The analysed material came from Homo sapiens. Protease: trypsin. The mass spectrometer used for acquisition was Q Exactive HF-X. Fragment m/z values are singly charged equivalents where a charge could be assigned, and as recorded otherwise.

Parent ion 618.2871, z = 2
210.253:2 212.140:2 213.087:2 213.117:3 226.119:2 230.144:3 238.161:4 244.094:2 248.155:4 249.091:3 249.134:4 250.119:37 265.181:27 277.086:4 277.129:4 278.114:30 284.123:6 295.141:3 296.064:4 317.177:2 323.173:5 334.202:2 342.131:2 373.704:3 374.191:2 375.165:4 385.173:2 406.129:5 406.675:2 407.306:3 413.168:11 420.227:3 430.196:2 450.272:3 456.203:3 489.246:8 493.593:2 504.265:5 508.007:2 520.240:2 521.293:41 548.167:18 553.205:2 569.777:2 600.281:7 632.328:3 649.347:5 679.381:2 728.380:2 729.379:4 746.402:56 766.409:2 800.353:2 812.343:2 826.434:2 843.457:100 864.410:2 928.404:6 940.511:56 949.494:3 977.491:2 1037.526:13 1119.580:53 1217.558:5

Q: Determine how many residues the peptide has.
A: It has 10 residues.

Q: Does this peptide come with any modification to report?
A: Yes, modified as follows: phosphorylation on S2 and a heavy SILAC label on R10.

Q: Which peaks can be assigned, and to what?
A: int(PQ) = 226.12; y2 = 238.16; b3-H3PO4 = 295.14; b2 = 296.06; int(PPQ) = 323.17; y6++ = 373.70; int(PPPQ) = 420.23; b5-H3PO4 = 489.25; y4-NH3 = 504.27; y4 = 521.29; y5-NH3 = 632.33; y5 = 649.35; y6-NH3 = 729.38; y6 = 746.40; b7 = 812.34; y7-NH3 = 826.43; y7 = 843.46; y8 = 940.51

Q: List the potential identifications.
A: QS[Phospho]PPPQPWGR[Label:13C(6)]
Posterior probability: 0.99

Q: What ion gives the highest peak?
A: m/z 843.457 is assigned as y7, that is, the last 7 residues (PPQPWGR), charge 1+.

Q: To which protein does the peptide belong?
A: E3 ubiquitin-protein ligase CHFR (CHFR, Q96EP1), residues 9 to 18.

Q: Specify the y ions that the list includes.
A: y2, y4, y5, y6, y7 and y8.